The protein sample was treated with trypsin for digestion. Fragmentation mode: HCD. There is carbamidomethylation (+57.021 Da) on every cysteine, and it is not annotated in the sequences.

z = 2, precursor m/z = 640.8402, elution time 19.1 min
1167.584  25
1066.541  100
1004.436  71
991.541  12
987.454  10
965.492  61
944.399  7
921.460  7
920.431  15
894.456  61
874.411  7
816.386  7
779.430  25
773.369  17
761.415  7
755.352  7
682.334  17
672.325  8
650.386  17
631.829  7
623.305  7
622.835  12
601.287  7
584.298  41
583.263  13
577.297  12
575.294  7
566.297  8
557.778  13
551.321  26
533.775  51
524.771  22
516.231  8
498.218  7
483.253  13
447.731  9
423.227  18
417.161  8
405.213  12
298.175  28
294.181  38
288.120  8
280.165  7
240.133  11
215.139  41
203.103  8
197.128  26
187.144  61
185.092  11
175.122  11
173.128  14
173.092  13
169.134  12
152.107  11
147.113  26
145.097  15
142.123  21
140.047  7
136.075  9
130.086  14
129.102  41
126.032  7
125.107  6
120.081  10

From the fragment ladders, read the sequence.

Taking the precursor at m/z 640.8402 with its charge of 2+, we get a neutral mass of 1279.666 Da.

Start at 19.018 (water plus a proton) and follow the y series from the C-terminus:
y1 147.113: +128.095 = K
y2 294.181: +147.068 = F
y3 423.227: +129.046 = E
y4 551.321: +128.094 = K
y5 650.386: +99.065 = V
y6 779.430: +129.044 = E
y7 894.456: +115.026 = D
y8 965.492: +71.036 = A
y9 1066.541: +101.049 = T
y10 1167.584: +101.043 = T
Subtract the last y ion from the whole peptide (MH+): 113.09 = L/I

Peptide matched to the spectrum: LTTADEVKEFK, computed mass 1279.666 Da. The masses do not tell L from I, so that choice is not read from the ladders.

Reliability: 0.99
Annotated peaks: 147.113 [y1] | 294.181 [y2] | 423.227 [y3] | 551.321 [y4] | 650.386 [y5] | 779.430 [y6] | 894.456 [y7] | 447.731 [y7^2] | 965.492 [y8] | 483.253 [y8^2] | 1066.541 [y9] | 533.775 [y9^2] | 1167.584 [y10] | 584.298 [y10^2] | 215.139 [b2] | 129.102 [y1-H2O] | 130.086 [y1-NH3] | 405.213 [y3-H2O] | 761.415 [y6-H2O] | 524.771 [y9-H2O^2] | 575.294 [y10-H2O^2] | 197.128 [b2-H2O] | 298.175 [b3-H2O] | 187.144 [a2] | 631.829 [p-H2O^2] | 145.097 [TA-CO internal] | 173.092 [TA internal] | 185.092 [TT-H2O internal] | 203.103 [TT internal] | 288.120 [TAD internal] | 417.161 [TADE internal] | 120.081 [F immonium]